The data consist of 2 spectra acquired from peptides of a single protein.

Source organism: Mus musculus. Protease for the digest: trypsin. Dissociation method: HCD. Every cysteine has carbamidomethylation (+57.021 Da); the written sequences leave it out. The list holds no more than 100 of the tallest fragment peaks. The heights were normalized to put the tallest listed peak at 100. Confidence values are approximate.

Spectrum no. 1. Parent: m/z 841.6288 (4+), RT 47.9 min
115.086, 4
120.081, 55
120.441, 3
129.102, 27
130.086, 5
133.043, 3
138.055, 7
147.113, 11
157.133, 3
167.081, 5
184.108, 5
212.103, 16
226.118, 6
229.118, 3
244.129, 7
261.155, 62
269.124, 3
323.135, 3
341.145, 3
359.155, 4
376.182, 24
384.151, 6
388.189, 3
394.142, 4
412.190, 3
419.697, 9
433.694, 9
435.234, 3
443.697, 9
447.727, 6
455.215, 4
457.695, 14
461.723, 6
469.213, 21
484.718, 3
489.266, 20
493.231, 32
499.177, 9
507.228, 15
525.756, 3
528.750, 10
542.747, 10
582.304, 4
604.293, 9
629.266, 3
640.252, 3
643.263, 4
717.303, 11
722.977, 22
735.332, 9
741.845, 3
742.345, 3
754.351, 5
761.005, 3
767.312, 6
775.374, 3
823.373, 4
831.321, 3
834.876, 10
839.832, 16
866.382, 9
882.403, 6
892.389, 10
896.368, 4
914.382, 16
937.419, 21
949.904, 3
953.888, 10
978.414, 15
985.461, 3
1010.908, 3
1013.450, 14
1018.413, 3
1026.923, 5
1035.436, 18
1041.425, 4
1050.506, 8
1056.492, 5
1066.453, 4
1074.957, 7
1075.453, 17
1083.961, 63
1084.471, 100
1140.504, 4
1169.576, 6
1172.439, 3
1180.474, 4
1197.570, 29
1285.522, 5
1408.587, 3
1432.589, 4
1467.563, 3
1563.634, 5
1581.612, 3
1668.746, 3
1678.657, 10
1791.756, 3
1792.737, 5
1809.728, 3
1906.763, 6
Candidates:
1. FPSLHGDCVALPNGDDGECRGNLFMDIN(deam)NK (0.95)
Fragment ions:
mz,ion
120.081,imm(F)
129.102,y1-H2O
130.086,y1-NH3
133.043,imm(C(cam))
147.113,y1
184.108,internal PN-CO
212.103,internal PN
229.118,internal DI
244.129,y2-NH3
261.155,y2
269.124,internal PNG
359.155,y3-NH3
376.182,y3
384.151,internal PNGD
394.142,internal FMD
435.234,internal PSLH
457.695,b8++
489.266,y4
499.177,internal PNGDD
507.228,b9++
542.747,b10++
582.304,b5
604.293,y5
722.977,y19+++
735.332,y6
741.845,y12++
742.345,y12++ isotope
754.351,b7
834.876,y14++
882.403,y7
892.389,y15++
896.368,b8-H2O
914.382,b8
949.904,y16++
978.414,y17++
985.461,a9
1013.450,b9
1026.923,y18-NH3++
1035.436,y18++
1074.957,y19-H2O++
1075.453,y19-NH3++
1083.961,y19++
1084.471,y19++ isotope
1140.504,y20++
1169.576,a11
1197.570,b11
1668.746,y14

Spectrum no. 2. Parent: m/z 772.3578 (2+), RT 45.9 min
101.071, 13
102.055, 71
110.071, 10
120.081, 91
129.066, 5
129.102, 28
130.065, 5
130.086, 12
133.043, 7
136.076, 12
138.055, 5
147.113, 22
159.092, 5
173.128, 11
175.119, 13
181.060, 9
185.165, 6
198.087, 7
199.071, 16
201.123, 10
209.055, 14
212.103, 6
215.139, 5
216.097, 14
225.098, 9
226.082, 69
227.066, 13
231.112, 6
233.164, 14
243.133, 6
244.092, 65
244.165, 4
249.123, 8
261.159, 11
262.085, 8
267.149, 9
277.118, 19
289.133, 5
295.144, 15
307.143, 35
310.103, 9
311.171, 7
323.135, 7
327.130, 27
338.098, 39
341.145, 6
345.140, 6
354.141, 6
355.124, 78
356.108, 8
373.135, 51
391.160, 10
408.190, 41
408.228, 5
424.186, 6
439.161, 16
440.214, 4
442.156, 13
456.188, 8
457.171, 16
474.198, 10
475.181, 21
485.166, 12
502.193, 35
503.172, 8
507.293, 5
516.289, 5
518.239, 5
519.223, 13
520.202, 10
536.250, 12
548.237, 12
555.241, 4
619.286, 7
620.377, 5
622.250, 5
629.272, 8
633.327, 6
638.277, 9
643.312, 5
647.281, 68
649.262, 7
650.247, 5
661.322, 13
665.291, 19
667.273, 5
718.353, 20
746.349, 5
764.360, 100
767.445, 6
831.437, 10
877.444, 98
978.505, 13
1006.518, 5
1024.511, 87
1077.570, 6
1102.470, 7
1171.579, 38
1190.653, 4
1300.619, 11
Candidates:
1. ENEFFIVT(fo)QTCK (0.90)
Fragment ions:
mz,ion
101.071,imm(Q)
102.055,a1
120.081,imm(F)
129.102,y1-H2O
130.086,y1-NH3
133.043,imm(C(cam))
147.113,y1
216.097,a2
226.082,b2-H2O
227.066,b2-NH3
233.164,internal FI-CO
244.092,b2
249.123,internal EF-CO
261.159,internal FI
262.085,internal TC
267.149,internal FF-CO
277.118,internal EF
289.133,y2-H2O
295.144,internal FF
307.143,y2
345.140,a3
355.124,b3-H2O
356.108,b3-NH3
373.135,b3
391.160,y3-NH3
408.190,y3
408.228,internal FFI
424.186,internal EFF
502.193,b4-H2O
503.172,b4-NH3
507.293,internal FFIV
518.239,y4-H2O
519.223,y4-NH3
520.202,b4
536.250,y4
647.281,y5-H2O
649.262,b5-H2O
650.247,b5-NH3
665.291,y5
667.273,b5
746.349,y6-H2O
764.360,y6
877.444,y7
1024.511,y8
1171.579,y9
1300.619,y10

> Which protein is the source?
Kininogen-1 (Kng1, O08677).

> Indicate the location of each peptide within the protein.
ENEFFIVTQTCK (115-126), FPSLHGDCVALPNGDDGECRGNLFMDINNK (210-239).

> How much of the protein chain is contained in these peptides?
Coverage by residue: 42 of 661 (6%).